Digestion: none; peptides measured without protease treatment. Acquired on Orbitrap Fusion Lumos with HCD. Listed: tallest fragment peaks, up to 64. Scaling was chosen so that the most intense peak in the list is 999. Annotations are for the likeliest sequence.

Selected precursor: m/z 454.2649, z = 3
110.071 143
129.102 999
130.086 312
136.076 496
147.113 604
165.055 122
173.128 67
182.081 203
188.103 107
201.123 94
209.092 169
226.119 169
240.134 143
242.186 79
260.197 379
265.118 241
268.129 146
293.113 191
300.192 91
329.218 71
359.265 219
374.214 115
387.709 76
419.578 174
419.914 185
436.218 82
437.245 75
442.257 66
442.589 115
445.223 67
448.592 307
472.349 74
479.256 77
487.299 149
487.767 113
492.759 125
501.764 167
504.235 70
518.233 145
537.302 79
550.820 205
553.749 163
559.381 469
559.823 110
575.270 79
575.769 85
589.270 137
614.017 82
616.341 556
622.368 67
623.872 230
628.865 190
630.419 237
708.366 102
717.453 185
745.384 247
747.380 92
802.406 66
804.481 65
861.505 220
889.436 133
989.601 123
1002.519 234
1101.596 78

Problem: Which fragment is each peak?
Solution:
147.113 → y1 +K
260.197 → y2 +L
359.265 → y3 +V
472.349 → y4 +L
559.381 → y5 +S
630.419 → y6 +A
717.453 → y7 +S
804.481 → y8 +S
861.505 → y9 +G
989.601 → y10 +K
559.823 → y11 2+ +E
623.872 → y12 2+ +K
802.406 → b8
889.436 → b9 +S
445.223 → b9 2+
1002.519 → b10 +L
501.764 → b10 2+
1101.596 → b11 +V
129.102 → y1-H2O
130.086 → y1-NH3
242.186 → y2-H2O
550.820 → y11-H2O 2+
226.119 → b2-NH3
436.218 → b9-H2O 2+
492.759 → b10-H2O 2+
448.592 → parent-NH3 3+
173.128 → SL-CO internal
201.123 → SL internal
300.192 → SLV internal

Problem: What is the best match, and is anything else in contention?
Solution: NKEKGSSASLVLK
P(correct): 0.99

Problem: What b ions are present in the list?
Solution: b8, b9, b10 and b11.